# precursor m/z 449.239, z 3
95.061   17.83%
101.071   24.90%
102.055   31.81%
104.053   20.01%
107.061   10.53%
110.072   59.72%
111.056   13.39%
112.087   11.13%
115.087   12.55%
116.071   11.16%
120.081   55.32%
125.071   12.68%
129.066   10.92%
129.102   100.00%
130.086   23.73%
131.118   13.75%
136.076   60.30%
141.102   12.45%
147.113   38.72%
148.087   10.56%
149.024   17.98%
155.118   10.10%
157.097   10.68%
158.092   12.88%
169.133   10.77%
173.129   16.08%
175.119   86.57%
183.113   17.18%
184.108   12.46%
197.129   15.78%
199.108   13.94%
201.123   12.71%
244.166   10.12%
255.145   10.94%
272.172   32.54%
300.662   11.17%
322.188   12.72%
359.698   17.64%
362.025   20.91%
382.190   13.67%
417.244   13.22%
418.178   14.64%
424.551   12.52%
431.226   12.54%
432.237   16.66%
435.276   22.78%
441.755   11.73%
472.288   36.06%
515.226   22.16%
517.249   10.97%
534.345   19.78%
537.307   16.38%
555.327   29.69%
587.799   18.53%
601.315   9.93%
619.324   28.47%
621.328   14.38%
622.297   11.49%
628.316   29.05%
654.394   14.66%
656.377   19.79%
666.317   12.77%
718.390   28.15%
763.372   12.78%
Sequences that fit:
1. KC[+57.0215]EPIVM[+15.9949]TVPR (confidence 99%)
Mods: carbamidomethylation on C2 and oxidation on M7
Molecular formula: C57H100N16O17S2
Calculated monoisotopic mass: 1344.6894 Da
Explained intensity: 32%
Bonds covered: 7 of 10
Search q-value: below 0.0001
Neutral mass: 1344.695 Da
Peak identities:
| m/z | ion |
|---|---|
| 175.119 | y1 |
| 272.172 | y2 |
| 472.288 | y4 |
| 619.324 | y5 |
| 718.390 | y6 |
| 359.698 | y6++ |
| 418.178 | b3 |
| 515.226 | b4 |
| 628.316 | b5 |
| 158.092 | y1-NH3 |
| 255.145 | y2-NH3 |
| 555.327 | y5-CH4SO |
| 601.315 | y5-H2O |
| 654.394 | y6-CH4SO |
| 102.055 | immonium E |
| 104.053 | immonium M |
| 112.087 | immonium R-NH3 |

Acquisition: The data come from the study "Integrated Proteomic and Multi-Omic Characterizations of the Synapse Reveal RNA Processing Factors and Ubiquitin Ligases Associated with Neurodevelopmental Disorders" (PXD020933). Organisms in this study: Homo sapiens and Mus musculus. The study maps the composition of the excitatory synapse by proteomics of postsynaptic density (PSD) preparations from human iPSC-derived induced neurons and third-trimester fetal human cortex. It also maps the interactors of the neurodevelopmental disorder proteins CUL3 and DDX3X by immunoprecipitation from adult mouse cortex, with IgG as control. The sample: strain: hiPSC-derived induced neurons; material: induced neurons; time: 3 weeks; extract: postsynaptic density fraction. Protease used: trypsin. Measured on Q Exactive (HCD).